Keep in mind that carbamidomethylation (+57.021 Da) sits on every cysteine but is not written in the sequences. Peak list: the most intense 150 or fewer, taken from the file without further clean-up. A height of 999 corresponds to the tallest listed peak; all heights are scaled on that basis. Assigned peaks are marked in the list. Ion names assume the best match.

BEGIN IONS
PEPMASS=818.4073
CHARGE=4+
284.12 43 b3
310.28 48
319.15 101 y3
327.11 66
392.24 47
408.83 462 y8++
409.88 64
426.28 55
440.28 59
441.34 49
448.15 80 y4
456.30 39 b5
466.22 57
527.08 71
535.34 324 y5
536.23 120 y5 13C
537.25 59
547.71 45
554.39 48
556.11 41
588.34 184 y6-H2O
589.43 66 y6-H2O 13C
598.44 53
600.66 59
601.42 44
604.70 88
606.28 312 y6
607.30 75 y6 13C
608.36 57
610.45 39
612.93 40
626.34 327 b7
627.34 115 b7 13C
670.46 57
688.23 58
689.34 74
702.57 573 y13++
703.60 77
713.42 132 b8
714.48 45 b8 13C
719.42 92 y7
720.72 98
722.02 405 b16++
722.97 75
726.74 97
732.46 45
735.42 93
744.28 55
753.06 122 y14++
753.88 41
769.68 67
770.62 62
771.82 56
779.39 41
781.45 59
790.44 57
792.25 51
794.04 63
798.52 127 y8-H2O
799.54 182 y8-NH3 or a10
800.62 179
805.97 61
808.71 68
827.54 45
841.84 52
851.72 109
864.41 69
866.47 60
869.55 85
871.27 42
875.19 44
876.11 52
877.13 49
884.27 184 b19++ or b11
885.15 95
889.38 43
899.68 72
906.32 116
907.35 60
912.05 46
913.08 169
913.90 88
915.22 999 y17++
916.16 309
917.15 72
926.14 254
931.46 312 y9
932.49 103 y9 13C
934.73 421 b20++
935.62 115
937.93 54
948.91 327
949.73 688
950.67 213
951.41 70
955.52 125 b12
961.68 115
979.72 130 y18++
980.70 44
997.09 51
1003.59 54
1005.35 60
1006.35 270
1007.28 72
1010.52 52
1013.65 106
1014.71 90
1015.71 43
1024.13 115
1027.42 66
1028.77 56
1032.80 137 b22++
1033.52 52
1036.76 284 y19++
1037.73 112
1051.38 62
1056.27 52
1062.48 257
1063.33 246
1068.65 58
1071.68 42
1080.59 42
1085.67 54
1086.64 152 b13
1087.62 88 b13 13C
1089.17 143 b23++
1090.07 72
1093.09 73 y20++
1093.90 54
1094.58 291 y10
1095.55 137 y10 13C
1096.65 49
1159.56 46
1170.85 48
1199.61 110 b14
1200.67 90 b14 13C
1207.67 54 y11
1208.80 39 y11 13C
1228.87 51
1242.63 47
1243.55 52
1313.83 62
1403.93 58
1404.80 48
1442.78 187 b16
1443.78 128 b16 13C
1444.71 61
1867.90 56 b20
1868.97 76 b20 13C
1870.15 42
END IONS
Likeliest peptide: GLLGDAVSGGGAMLNEPNLTPVLYDPLASEGSR
Estimated probability: 99%
Elemental formula: C141H228N38O49S
Monoisotopic mass: 3269.6238 Da
Matched intensity: 48%
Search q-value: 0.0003
Protein match: Glyoxal or galactose oxidase (CHLRE_16g657200v5, A0A2K3CTA8)
Residues: 349-381
Protein's organism: Chlamydomonas reinhardtii
Precursor neutral mass: 3269.600 Da
Stretches of unproven order: G1-L3, G4-D5, A6-V7, G9-A12, P17-L19, P21-V22, G31-R33

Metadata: The sample analysed here came from Chlamydomonas reinhardtii. Co-fractionation mass spectrometry (CF-MS) of Chlamydomonas reinhardtii native protein extracts, used to find conserved plant protein complexes. Whole-organism extract of strain UTEX 90 was separated by size exclusion and by ion exchange chromatography. An attempted nuclear extract of the cell-wall-less strain UTEX 2337 was separated by size exclusion. Each fraction was analysed by LC-MS/MS. The peptides result from digestion with trypsin. Fragment m/z values are accurate only to about 0.5.